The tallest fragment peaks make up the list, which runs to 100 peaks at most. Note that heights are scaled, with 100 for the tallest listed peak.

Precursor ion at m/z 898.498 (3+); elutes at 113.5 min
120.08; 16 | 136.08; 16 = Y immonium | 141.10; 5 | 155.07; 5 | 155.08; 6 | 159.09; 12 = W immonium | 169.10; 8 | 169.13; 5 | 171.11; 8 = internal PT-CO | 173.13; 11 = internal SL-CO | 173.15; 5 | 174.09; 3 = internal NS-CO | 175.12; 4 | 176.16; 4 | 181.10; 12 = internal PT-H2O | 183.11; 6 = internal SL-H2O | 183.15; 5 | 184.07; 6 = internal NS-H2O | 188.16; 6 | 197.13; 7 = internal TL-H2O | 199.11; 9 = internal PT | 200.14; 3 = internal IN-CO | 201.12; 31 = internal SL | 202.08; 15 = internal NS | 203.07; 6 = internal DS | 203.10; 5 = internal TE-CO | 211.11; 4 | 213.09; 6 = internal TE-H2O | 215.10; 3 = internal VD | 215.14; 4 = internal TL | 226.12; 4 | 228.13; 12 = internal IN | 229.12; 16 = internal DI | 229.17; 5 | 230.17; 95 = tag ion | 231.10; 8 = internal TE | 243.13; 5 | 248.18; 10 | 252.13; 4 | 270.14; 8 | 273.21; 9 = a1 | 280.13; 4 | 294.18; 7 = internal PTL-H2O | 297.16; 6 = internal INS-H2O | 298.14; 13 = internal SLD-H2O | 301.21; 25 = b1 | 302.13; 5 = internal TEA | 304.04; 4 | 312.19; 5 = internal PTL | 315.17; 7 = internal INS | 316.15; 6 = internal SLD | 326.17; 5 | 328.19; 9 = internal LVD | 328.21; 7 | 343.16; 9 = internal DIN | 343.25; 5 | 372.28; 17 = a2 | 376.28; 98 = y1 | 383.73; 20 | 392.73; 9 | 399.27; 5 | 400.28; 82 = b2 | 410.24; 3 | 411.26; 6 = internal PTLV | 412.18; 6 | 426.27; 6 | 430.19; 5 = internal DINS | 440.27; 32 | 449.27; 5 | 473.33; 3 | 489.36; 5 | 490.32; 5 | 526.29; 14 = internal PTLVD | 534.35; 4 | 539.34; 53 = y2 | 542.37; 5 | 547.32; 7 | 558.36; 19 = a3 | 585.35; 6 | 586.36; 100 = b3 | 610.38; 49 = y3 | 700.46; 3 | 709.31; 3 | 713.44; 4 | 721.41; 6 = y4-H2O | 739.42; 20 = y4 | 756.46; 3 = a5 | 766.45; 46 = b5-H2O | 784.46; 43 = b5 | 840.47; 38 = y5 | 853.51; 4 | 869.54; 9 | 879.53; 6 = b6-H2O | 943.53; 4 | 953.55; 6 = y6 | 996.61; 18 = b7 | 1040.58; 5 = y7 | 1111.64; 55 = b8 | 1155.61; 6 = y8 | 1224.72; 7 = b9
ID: [TMT6plex]-AVWPTLVDINSLDSLTEAYK[TMT6plex]
Match probability: 99%
Next best: nothing close
PTMs: a TMT 6/10/11-plex tag on the N-terminus and a TMT 6/10/11-plex tag on K20; Calculated monoisotopic mass: 2692.4729 Da; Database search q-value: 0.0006; Neutral mass: 2692.472 Da

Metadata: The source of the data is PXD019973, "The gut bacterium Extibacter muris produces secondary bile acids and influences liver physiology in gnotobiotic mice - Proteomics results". Source species: Mus musculus. The sample: material: liver. The sample was digested using trypsin. Instrument: Q Exactive HF.